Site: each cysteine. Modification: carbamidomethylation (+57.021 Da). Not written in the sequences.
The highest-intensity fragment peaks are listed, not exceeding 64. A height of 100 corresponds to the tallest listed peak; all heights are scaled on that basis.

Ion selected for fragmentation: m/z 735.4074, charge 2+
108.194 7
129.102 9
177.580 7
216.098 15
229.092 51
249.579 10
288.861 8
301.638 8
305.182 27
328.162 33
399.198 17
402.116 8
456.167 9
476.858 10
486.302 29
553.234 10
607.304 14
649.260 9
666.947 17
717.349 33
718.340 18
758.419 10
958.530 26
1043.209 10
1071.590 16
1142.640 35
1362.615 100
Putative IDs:
1. NNVALSLNSAPNKK [90%]
Modifications: none
Monoisotopic mass: 1468.7998 Da
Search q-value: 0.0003
Residues the ladder does not order: S6-L7, N8-A10, P11-K14
Labelled peaks:
129.102  y1-H2O
229.092  b2
328.162  b3
399.198  b4
486.302  y4
758.419  y7
958.530  y9
1142.640  y11

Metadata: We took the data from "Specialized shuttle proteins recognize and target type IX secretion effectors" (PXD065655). Sample origin: Flavobacterium johnsoniae. The proteins had been digested by trypsin. Spectra were acquired on Q Exactive Plus. Where isotope peaks gave a fragment's charge, it was converted to its singly charged m/z.